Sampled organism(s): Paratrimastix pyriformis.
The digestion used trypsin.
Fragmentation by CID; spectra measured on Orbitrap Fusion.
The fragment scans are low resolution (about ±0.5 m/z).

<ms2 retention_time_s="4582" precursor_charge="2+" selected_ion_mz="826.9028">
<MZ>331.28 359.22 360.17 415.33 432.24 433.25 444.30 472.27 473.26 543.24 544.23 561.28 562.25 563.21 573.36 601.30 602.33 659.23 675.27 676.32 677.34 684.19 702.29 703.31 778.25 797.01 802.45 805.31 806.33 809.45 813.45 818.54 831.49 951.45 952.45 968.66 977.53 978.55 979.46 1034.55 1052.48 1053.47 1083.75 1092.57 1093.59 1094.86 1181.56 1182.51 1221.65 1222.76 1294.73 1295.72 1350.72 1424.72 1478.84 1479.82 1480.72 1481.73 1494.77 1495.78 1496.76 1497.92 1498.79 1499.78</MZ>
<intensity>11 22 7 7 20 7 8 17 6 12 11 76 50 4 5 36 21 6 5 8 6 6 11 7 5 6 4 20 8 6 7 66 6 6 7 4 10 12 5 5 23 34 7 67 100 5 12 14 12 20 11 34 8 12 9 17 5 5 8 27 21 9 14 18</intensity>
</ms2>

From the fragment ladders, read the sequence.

At charge 2+, a precursor m/z of 826.9028 gives a neutral mass of 1651.791 Da.

y ladder as read from the C-terminus, with water plus a proton (19.018) as the base:
y? 432.24: +413.22 = a gap (residues unknown)
y? 561.28: +129.04 = E
y? 676.32: +115.04 = D
y? 951.45: +275.13 = a gap (could be C(+57.02) + D, or F + Q, or M(+15.99) + Q, in either order)
y? 1052.48: +101.03 = T
y? 1181.56: +129.08 = E
y? 1294.73: +113.17 = L/I
From the end of the y ladder to the whole peptide (MH+): 358.07 = E with the terminal +229.16

b series (read from the N-terminus; start 1.007, a proton):
b1 359.22: +358.21 = E with the terminal +229.16
b2 472.27: +113.05 = L/I
b3 601.30: +129.03 = E
b4 702.29: +100.99 = T
b6 977.53: +275.24 = a gap (could be C(+57.02) + D, or F + Q, or M(+15.99) + Q, in either order)
b7 1092.57: +115.04 = D
b8 1221.65: +129.08 = E
b10 1478.84: +257.19 = a gap (could be A + W, or C(+57.02) + P, or E + Q, or R + T, in either order)
Delta (MH+ - H2O - last b): 155.95 = R

Result: (tmt)-ELET(275.24 Da)DE(257.19 Da)R, incomplete where a mass is shown. L = Leu or Ile.

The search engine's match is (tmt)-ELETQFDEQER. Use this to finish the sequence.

- QF: calculated 275.127, observed 275.24
- QE: calculated 257.101, observed 257.19
Its calculated mass is 1651.789 Da, and the precursor gives 1651.791.

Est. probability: 99%
Peak labels:
331.28,a1
359.22,b1
360.17,b1 isotope
415.33,y3-NH3
432.24,y3
433.25,y3 isotope
444.30,a2
472.27,b2
473.26,b2 isotope
543.24,y4-H2O
561.28,y4
573.36,a3
601.30,b3
659.23,y5-NH3
676.32,y5
702.29,b4
802.45,a5
805.31,y6-H2O
813.45,b5-NH3
951.45,y7
977.53,b6
1034.55,y8-H2O
1052.48,y8
1092.57,b7
1181.56,y9
1221.65,b8
1294.73,y10
1478.84,b10